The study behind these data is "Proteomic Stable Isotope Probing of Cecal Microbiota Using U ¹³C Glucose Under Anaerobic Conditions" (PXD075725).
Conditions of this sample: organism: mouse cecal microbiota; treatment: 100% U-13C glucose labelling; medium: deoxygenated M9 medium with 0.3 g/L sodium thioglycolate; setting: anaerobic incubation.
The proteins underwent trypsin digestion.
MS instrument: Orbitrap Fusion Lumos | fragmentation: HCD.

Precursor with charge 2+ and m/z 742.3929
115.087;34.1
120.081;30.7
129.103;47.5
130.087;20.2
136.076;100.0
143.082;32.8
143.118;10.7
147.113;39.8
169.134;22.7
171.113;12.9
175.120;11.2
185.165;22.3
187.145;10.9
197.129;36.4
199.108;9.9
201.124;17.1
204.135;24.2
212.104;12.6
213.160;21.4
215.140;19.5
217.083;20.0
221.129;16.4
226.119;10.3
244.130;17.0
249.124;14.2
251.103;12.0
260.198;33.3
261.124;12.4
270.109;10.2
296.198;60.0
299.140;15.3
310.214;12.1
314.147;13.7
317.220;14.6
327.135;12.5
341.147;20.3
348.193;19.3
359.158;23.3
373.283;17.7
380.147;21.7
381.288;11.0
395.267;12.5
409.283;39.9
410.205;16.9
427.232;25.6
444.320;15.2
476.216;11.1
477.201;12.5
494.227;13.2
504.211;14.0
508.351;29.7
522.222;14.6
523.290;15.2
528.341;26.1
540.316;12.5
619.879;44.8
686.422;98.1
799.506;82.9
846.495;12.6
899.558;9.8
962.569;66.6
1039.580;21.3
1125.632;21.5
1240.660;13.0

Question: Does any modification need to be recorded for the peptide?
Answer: Negative.

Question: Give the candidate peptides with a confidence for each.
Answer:
1. AATDYYLGNAAIIK, very strong

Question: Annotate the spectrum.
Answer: 136.076 (imm. Y), 686.422 (y(7)), 799.506 (y(8)), 962.569 (y(9)), 129.103 (y(1)-H2O), 147.113 (y(1)), 115.087 (a(2)), 260.198 (y(2)), 143.082 (b(2)), 359.158 (b(4)), 380.147 (internal-TDY), 1125.632 (y(10)), 341.147 (b(4)-H2O), 130.087 (y(1)-NH3), 217.083 (internal-TD), 373.283 (y(3)), 244.130 (b(3)), 299.140 (internal-YY-CO), 444.320 (y(4)), 522.222 (b(5)), 504.211 (b(5)-H2O), 314.147 (internal-GNAA), 494.227 (a(5)), 1240.660 (y(11)), 171.113 (internal-LG), 327.135 (internal-YY), 143.118 (internal-LG-CO), 226.119 (b(3)-H2O)

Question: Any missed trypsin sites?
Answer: The peptide contains none.

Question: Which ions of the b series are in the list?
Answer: b2, b3, b4 and b5.

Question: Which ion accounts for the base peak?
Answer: The ion imm. Y gives the peak at m/z 136.076; it corresponds to the immonium ion of tyrosine.